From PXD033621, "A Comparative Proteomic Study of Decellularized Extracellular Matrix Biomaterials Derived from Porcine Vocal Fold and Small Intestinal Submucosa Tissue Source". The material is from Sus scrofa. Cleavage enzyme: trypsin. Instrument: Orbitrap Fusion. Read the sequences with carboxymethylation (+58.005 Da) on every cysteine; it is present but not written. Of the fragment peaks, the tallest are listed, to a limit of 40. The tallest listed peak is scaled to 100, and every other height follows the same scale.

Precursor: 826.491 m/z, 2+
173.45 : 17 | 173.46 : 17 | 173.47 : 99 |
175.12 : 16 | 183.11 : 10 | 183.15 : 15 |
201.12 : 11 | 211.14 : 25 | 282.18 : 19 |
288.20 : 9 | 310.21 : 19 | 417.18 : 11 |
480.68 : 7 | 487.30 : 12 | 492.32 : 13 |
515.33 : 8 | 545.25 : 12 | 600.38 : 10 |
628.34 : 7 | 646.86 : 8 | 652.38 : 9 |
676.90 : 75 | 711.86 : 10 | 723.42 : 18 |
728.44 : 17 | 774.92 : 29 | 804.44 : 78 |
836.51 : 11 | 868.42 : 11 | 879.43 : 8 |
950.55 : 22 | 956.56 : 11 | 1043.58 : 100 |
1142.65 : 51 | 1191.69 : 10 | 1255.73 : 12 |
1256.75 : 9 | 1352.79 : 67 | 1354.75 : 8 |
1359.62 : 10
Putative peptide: VTVPLVSEVQIAQLR
Estimated probability: 99%
Modified residues: none | Theoretical neutral mass: 1650.9669 Da | Bond coverage: 11 of 14 | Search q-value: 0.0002 | Neutral mass: 1650.967 Da | Order not fixed by the main ion series: V1-T2, E8-V9, A12-Q13
Peak assignments: 1043.58 -> y9; 676.90 -> y12(2+); 1352.79 -> y12; 1142.65 -> y10; 211.14 -> int PL; 282.18 -> b3-H2O; 310.21 -> int VPL; 728.44 -> y6; 175.12 -> y1; 183.15 -> int PL-CO; 492.32 -> b5-H2O; 487.30 -> y4; 1255.73 -> y11; 201.12 -> b2; 956.56 -> y8; 600.38 -> y5; 183.11 -> b2-H2O; 288.20 -> y2